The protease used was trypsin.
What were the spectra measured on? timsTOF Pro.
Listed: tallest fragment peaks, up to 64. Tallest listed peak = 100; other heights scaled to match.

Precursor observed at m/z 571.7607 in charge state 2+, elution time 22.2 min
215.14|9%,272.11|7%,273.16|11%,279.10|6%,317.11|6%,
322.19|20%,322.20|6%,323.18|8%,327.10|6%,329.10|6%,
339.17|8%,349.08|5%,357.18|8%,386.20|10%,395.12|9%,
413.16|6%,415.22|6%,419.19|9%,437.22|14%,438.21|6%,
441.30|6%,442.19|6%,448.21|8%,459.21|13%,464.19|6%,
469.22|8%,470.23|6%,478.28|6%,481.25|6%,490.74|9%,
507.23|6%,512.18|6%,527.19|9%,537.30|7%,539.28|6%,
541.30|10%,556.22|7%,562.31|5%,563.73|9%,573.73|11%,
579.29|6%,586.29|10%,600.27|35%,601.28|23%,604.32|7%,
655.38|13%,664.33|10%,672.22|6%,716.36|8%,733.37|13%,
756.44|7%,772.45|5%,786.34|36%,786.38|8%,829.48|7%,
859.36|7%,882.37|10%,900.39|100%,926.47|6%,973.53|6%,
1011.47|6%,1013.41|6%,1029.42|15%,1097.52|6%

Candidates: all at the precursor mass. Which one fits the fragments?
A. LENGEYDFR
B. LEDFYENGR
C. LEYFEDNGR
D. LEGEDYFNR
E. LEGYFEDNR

Option A: LENGEYDFR. Tally of matched b and y ions: 7 for A, 2 for B, 2 for C, 2 for D and 2 for E.

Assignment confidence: 99%
Marked peaks:
mz,ion
322.19,y2
437.22,y3
600.27,y4
786.34,y6
900.39,y7
1029.42,y8
357.18,b3
882.37,y7-H2O
442.19,y7-NH3(2+)
339.17,b3-H2O
215.14,a2